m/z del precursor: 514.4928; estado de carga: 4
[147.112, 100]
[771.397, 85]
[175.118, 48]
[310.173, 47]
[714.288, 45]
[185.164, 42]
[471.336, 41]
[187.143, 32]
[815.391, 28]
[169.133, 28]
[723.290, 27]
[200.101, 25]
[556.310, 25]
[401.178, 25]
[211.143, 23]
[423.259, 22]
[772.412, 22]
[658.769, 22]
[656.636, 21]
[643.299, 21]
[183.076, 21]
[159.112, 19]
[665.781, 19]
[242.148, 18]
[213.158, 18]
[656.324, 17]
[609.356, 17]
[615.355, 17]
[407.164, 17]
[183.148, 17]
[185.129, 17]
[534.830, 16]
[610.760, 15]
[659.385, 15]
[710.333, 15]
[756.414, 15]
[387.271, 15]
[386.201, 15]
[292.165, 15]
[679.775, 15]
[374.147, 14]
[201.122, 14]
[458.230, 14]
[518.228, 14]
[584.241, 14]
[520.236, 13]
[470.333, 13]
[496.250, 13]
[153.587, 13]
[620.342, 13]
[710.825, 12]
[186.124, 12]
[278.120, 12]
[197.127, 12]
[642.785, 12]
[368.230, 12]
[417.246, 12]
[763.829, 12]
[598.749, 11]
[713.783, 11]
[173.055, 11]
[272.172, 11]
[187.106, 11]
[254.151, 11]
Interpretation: AQEGHITRDDC(cam)YSVLYK
Confidence in the match: probable, 90%
Modified residues: carbamidomethylation on C11
Elemental formula: C88H135N25O30S
Error: -5.2 ppm
Backbone bonds with an ion: 7 of 16
Protein: PIN domain-containing protein (NITMOv2_3173, A0A0K2GG26)
Organism: Nitrospira moscoviensis
Neutral mass: 2053.942 Da
Matched peaks: {"y1+": 147.112, "y2+": 310.173, "b2+": 200.101, "y3+": 423.259, "y6+": 772.412, "b2-NH3+": 183.076, "y5+": 609.356, "y11++": 710.333, "y2-H2O+": 292.165}

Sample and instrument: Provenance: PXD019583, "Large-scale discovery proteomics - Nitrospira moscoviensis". Organism: Nitrospira moscoviensis. The sample: run type: fraction series; strain: M-1; genome: NZ_CP011801.1; material: cells; medium: NOB mineral salts medium with nitrite; setting: membrane bioreactor, steady state; extract: soluble protein fraction, high pH reversed-phase fractionated; fraction: high pH fraction 3. Protein cleavage by trypsin. Measured on Q Exactive.